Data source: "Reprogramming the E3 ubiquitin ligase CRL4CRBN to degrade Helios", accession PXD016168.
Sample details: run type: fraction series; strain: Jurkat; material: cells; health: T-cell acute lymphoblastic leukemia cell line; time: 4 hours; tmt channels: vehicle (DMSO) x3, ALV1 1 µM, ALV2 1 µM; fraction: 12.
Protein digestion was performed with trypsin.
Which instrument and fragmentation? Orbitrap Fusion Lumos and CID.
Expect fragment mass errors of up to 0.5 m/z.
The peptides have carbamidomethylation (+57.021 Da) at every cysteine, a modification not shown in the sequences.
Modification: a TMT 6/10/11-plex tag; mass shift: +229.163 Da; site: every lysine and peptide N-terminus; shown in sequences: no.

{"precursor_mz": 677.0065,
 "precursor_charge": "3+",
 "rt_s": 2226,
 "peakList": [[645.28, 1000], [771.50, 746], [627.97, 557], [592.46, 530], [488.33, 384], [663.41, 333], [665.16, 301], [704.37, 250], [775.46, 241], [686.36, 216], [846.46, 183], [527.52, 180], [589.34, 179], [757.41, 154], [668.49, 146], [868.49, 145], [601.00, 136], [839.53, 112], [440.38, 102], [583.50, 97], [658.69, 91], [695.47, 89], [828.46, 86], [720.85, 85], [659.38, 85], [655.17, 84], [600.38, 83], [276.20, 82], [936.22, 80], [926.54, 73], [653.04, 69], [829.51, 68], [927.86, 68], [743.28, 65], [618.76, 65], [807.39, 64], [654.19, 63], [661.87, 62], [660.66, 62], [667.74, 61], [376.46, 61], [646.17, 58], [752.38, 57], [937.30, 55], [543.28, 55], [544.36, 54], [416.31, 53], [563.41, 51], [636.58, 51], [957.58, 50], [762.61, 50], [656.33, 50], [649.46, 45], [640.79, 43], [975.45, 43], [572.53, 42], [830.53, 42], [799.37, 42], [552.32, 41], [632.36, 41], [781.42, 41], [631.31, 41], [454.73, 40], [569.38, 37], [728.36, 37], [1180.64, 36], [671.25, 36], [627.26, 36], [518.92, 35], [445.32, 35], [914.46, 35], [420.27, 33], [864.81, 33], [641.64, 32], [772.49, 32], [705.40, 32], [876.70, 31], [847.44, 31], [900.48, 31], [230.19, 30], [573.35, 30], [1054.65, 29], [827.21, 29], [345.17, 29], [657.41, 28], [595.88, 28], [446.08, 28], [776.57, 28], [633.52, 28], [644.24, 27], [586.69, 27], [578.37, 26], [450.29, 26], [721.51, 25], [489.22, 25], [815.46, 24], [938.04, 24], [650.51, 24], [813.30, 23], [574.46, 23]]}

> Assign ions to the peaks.
276.20 -> y2, 488.33 -> y4, 589.34 -> y5, 704.37 -> y6, 775.46 -> y7, 846.46 -> y8, 975.45 -> y9, 552.32 -> y10(2+), 595.88 -> y11(2+), 440.38 -> b2, 527.52 -> b3, 695.47 -> b5, 839.53 -> b7, 926.54 -> b8, 1054.65 -> b9, 592.46 -> b10(2+), 627.97 -> b11(2+), 663.41 -> b12(2+), 720.85 -> b13(2+), 771.50 -> b14(2+), 686.36 -> y6-18, 757.41 -> y7-18, 828.46 -> y8-18, 583.50 -> b10-18(2+), 868.49 -> b16-18(2+), 489.22 -> y4+i, 705.40 -> y6+i, 776.57 -> y7+i, 847.44 -> y8+i

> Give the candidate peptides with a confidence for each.
- PLSPAGSSQEAADTPDTR, very high, 99%

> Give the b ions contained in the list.
b2, b3, b5, b7, b8, b9, b10, b11, b12, b13 and b14.